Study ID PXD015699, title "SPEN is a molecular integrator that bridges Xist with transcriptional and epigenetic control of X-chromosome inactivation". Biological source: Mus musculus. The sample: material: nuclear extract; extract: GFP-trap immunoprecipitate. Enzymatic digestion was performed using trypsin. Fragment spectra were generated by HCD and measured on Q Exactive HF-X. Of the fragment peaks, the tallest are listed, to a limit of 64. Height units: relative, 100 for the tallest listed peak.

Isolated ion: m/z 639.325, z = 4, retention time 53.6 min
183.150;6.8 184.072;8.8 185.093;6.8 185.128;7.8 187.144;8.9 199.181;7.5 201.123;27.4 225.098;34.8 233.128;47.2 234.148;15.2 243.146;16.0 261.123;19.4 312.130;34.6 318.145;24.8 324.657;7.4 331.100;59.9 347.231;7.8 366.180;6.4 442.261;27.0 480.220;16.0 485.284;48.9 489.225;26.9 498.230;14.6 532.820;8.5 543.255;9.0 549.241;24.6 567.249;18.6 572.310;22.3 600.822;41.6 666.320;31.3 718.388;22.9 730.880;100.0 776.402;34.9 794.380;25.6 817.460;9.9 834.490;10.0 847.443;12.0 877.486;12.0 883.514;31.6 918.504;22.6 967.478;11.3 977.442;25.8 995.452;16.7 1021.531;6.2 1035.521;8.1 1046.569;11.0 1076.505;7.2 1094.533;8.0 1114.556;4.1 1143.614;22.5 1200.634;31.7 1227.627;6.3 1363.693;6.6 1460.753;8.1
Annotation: 185.093 -> int SP, 201.123 -> int TV, 225.098 -> b2, 233.128 -> int PY-28, 234.148 -> y2, 261.123 -> int PY, 312.130 -> b3, 318.145 -> int PYG, 324.657 -> b7-18(2+), 347.231 -> y3, 480.220 -> b5, 489.225 -> b10-18(2+), 498.230 -> b10(2+), 543.255 -> int PYGPGA, 549.241 -> b6-18, 567.249 -> b6, 572.310 -> y11(2+), 600.822 -> y12(2+), 666.320 -> b7, 718.388 -> y6, 730.880 -> y14(2+), 794.380 -> b8, 817.460 -> y7, 918.504 -> y8, 977.442 -> b10-18, 995.452 -> b10, 1046.569 -> y10, 1076.505 -> b11-18, 1143.614 -> y11, 1200.634 -> y12, 1363.693 -> y13, 1460.753 -> y14
Call: SHSPASVQNSVPYGPGATVSHFLSK [99%]
Chemical formula: C113H172N32O36; Calculated mass: 2553.2612 Da; Bond coverage: 17 of 24; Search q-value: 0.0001